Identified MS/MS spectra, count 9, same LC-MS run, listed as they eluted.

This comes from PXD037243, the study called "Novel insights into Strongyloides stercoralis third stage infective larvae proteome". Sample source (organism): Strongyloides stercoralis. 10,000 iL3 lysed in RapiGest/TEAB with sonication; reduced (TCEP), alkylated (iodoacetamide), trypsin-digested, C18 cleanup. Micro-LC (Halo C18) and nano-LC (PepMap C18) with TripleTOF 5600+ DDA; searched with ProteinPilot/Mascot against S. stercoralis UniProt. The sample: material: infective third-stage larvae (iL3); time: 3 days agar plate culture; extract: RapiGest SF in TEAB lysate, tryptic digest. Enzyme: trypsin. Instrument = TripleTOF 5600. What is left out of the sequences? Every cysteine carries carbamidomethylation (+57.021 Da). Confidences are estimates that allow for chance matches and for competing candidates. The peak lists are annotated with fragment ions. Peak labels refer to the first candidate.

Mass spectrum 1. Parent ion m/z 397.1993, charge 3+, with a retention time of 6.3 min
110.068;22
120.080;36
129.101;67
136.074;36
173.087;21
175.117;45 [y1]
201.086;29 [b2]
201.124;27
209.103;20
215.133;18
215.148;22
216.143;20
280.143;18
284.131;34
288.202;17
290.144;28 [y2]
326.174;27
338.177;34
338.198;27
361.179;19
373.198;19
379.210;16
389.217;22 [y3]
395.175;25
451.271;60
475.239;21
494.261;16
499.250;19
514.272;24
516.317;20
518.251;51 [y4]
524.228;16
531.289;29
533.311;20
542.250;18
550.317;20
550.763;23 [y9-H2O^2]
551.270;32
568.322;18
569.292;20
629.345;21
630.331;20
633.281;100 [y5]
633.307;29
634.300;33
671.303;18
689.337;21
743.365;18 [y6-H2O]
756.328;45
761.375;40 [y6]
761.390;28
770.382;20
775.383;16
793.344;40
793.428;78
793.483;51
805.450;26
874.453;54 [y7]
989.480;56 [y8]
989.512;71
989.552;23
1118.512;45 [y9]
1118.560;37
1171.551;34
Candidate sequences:
1. AEDLKDEVDR (prob. 0.99)
Formula: C48H80N14O21 | Error: +11.6 ppm | Matched intensity: 26% | Backbone bonds with an ion: 9 of 9 | Observed mass: 1188.576 Da

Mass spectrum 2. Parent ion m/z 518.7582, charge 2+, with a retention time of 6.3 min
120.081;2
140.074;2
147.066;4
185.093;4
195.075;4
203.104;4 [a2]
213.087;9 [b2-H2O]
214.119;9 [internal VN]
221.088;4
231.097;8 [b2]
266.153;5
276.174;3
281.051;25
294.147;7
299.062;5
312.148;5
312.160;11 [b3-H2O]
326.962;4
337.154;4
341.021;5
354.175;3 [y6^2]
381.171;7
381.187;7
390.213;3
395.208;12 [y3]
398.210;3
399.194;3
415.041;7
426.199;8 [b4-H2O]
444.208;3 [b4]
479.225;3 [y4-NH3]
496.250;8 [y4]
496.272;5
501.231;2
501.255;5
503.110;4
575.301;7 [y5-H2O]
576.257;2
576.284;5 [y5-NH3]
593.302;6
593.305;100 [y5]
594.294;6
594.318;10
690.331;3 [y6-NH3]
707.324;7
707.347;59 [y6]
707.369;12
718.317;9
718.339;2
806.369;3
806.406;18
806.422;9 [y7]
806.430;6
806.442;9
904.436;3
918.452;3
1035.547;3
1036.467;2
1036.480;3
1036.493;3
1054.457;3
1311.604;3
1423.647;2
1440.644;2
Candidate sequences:
1. ETVNPTGYR (prob. 0.99)
Formula: C44H69N13O16 | Error: +3.2 ppm | Matched intensity: 51% | Backbone bonds with an ion: 5 of 8 | Observed mass: 1035.502 Da

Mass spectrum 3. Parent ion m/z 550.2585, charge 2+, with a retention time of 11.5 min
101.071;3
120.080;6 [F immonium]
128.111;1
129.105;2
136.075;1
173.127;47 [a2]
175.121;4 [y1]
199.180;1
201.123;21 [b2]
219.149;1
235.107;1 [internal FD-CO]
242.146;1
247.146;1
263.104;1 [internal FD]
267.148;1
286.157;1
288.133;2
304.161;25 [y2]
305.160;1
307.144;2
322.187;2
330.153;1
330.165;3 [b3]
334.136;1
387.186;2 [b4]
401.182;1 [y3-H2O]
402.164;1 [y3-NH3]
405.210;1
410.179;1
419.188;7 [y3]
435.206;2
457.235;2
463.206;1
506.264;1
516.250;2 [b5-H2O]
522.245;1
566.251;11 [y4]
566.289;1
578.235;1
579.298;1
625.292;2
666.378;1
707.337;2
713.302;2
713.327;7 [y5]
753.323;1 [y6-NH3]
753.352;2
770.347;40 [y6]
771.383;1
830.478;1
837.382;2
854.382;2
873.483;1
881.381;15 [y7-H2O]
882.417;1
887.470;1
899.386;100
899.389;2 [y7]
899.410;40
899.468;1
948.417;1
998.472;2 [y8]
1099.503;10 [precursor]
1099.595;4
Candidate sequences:
1. TVEGFFDER (prob. 0.99)
Formula: C49H70N12O17 | Error: +3.9 ppm | Matched intensity: 51% | Backbone bonds with an ion: 8 of 8 | Observed mass: 1098.502 Da

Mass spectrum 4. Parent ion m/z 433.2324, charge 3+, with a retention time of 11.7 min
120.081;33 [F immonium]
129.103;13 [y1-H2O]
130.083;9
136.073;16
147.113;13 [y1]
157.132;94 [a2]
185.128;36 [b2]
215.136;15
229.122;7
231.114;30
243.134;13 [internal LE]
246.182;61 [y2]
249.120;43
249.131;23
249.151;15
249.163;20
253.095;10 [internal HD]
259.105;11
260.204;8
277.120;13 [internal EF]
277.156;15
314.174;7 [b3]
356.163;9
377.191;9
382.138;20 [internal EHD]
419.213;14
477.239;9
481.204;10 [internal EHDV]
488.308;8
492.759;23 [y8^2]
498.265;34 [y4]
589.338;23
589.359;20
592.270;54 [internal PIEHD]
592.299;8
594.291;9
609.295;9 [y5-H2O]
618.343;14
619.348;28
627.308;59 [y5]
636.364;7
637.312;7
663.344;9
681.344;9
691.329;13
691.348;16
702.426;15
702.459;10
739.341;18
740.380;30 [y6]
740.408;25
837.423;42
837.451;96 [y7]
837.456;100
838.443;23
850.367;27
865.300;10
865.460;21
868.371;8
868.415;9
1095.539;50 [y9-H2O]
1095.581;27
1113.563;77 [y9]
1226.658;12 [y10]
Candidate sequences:
1. ALEFPIEHDVK (prob. 0.99)
Formula: C60H92N14O18 | Error: +3.1 ppm | Matched intensity: 50% | Backbone bonds with an ion: 9 of 10 | Observed mass: 1296.675 Da

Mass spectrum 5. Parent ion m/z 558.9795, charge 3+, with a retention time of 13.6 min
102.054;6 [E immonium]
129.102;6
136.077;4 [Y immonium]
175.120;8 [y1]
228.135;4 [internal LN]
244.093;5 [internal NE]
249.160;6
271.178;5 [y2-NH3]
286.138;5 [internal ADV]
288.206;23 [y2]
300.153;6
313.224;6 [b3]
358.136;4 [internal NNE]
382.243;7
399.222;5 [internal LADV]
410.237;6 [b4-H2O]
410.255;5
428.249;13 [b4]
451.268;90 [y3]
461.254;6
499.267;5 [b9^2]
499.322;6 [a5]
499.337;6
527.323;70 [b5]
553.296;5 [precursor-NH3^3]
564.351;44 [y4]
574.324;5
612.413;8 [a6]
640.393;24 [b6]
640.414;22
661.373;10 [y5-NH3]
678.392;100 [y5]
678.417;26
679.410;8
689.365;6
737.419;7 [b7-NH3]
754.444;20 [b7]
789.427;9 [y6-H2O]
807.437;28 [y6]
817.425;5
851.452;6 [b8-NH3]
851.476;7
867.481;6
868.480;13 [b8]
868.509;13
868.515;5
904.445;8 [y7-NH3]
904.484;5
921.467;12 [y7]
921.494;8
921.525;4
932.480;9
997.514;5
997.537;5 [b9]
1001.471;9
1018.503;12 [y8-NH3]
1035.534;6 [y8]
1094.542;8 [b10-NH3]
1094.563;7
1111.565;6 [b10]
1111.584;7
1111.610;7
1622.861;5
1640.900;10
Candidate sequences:
1. KLADVLNNENIYLR (prob. 0.99)
Formula: C74H123N21O23 | Error: +3.9 ppm | Matched intensity: 73% | Backbone bonds with an ion: 11 of 13 | Observed mass: 1673.917 Da

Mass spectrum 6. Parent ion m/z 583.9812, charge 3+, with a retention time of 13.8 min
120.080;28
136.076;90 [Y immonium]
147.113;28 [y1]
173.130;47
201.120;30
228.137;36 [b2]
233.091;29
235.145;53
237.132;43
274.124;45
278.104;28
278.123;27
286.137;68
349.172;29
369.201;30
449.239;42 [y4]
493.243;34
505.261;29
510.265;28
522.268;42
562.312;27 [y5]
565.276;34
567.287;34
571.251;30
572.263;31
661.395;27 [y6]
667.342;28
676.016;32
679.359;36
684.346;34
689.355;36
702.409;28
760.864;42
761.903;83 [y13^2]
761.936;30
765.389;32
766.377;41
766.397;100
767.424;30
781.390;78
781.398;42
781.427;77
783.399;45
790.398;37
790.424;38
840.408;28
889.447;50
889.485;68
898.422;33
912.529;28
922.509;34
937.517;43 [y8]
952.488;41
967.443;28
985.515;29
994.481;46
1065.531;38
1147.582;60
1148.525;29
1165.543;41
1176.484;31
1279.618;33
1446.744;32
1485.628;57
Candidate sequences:
1. LNYDGIHYLVINSTK (prob. 0.90)
Formula: C80H124N20O24 | Error: +6.9 ppm | Matched intensity: 15% | Backbone bonds with an ion: 6 of 14 | Observed mass: 1748.922 Da

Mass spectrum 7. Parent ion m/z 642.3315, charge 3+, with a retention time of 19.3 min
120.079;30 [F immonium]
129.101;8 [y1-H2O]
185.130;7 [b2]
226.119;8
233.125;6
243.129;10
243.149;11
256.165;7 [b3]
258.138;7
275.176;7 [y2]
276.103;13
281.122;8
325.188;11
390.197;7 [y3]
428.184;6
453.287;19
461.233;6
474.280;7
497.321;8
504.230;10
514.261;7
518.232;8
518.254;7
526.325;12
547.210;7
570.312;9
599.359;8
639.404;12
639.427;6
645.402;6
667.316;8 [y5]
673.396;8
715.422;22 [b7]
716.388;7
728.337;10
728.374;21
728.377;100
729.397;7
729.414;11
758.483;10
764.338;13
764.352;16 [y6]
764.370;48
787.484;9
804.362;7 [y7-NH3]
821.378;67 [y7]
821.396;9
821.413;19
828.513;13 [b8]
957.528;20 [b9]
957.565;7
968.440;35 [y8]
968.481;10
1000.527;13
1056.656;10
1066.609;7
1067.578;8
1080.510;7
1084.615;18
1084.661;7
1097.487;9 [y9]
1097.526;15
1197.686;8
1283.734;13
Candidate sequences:
1. LAALQAFIEFGPYNDQK (prob. 0.99)
Formula: C90H133N21O26 | Error: -0.2 ppm | Matched intensity: 30% | Backbone bonds with an ion: 10 of 16 | Observed mass: 1923.973 Da

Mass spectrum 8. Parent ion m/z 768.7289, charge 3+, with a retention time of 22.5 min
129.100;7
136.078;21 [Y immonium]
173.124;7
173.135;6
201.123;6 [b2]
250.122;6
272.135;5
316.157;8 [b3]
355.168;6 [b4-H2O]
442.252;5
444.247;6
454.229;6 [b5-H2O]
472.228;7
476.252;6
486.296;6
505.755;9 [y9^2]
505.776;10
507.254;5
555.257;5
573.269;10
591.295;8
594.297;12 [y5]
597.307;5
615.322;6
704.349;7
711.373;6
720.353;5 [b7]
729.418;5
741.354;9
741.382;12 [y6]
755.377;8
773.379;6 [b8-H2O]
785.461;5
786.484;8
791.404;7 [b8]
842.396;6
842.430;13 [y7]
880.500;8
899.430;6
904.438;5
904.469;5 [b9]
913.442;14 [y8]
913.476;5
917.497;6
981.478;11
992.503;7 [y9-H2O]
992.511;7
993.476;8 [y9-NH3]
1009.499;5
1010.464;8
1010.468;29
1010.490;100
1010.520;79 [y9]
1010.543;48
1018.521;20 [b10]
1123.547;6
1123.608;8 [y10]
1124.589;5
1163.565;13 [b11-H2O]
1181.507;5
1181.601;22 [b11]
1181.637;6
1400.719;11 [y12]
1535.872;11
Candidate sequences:
1. TVDGVFTAINYLPATFSNFAR (prob. 0.99)
Formula: C107H158N26O31 | Error: +2.7 ppm | Matched intensity: 41% | Backbone bonds with an ion: 12 of 20 | Observed mass: 2303.165 Da

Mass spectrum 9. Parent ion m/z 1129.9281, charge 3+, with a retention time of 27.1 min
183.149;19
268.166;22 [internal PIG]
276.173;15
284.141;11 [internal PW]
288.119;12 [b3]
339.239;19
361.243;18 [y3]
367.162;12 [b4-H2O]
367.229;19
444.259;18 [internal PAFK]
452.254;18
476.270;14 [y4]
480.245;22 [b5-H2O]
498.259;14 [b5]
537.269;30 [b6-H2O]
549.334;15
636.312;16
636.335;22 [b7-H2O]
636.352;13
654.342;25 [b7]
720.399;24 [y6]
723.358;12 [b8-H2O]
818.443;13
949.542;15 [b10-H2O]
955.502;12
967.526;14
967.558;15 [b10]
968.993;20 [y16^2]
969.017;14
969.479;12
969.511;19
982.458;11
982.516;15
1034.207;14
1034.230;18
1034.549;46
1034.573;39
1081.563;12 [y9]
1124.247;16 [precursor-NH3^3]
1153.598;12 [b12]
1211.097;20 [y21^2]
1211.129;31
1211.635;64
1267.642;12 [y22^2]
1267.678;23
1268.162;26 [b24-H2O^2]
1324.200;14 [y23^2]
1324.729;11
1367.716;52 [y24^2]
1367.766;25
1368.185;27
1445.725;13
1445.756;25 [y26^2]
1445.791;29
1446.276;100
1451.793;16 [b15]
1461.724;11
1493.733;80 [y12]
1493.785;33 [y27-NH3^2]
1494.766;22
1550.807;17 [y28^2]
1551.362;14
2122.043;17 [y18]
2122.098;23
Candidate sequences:
1. EGTPIGVSLLGELGQPAFKPWEVFDMLDTLK (prob. 0.90)
Formula: C157H243N35O46S | Error: +4.5 ppm | Matched intensity: 47% | Backbone bonds with an ion: 14 of 30 | Observed mass: 3386.762 Da